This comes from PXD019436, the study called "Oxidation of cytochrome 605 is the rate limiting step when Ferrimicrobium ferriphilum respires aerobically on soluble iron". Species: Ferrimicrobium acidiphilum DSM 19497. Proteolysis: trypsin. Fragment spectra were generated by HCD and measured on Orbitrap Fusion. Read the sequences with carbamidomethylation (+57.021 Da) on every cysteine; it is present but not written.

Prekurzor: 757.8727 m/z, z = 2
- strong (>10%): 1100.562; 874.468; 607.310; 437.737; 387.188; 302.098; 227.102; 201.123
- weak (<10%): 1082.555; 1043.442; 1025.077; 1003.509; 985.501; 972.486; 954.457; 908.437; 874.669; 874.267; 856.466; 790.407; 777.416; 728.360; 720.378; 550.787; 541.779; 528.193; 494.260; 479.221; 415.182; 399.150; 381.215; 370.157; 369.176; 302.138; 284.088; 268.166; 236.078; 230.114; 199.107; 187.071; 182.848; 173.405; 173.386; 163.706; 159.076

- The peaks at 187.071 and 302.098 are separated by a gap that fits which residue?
  The peaks are 115.027 apart, matching asparagine (N) with deamidation with residue mass 115.027.

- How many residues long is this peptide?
  It contains 14 residues.

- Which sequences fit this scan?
  #1 GEN[Deamidated]IPEPGIPESFK (confidence 99%)

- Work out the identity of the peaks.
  {"159.076": "a2", "187.071": "b2", "199.107": "internal PE-CO", "227.102": "internal PE", "268.166": "internal PGI", "284.088": "b3-H2O", "302.098": "b3", "381.215": "y3", "387.188": "a4", "415.182": "b4", "437.737": "y8++", "494.260": "internal PEPGI", "541.779": "y10-H2O++", "550.787": "y10++", "607.310": "y5", "777.416": "y7", "874.468": "y8", "908.437": "b9", "985.501": "y9-H2O", "1003.509": "y9", "1082.555": "y10-H2O", "1100.562": "y10"}

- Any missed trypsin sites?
  Missed sites: 0.

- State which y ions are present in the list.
  y3, y5, y7, y8, y9 and y10.